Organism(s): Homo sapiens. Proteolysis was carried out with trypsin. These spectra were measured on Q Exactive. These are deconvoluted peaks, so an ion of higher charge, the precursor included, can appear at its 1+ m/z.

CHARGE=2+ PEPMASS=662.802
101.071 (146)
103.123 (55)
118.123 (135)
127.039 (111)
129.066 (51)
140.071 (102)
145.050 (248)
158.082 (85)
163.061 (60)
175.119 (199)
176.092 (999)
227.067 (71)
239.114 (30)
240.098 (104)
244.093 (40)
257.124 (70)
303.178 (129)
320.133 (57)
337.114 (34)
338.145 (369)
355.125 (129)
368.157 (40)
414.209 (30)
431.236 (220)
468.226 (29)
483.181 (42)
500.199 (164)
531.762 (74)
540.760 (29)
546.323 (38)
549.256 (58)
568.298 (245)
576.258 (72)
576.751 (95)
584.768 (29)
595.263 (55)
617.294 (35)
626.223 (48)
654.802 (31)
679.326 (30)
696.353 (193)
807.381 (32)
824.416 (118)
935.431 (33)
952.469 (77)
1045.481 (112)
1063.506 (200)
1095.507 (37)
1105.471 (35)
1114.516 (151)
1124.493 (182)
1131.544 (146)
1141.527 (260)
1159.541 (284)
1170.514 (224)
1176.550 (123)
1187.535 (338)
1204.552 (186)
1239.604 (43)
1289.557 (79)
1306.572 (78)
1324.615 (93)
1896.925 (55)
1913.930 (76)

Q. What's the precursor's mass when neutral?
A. Take the m/z, subtract 1.00728, multiply what remains by 2, and you get 1323.589 Da.

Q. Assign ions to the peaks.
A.
- y1 +R, 175.119
- y2 +Q, 303.178
- y3 +Q, 431.236
- y4 +H, 568.298
- y5 +Q, 696.353
- y6 +Q, 824.416
- y7 +Q, 952.469
- y8^2+ +Q, 540.760
- y3-NH3, 414.209
- y5-NH3, 679.326
- y6-NH3, 807.381
- y7-NH3, 935.431
- y7-NH3^2+, 468.226
- y8-NH3, 1063.506
- b2-H2O, 227.067
- b3-H2O, 355.125
- b4-H2O, 483.181
- immonium Q, 101.071

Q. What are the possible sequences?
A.
1. EDQQQQHQQR (prob. 99%)

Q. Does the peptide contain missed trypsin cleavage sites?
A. Missed sites: 0.

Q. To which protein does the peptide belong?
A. Double-strand-break repair protein rad21 homolog (RAD21, O60216), residues 428 to 437.

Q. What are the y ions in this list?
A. y1, y2, y3, y4, y5, y6, y7 and y8.

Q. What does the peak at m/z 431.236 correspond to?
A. Peak m/z 431.236 -> y3: the last 3 residues (QQR), charge 1+.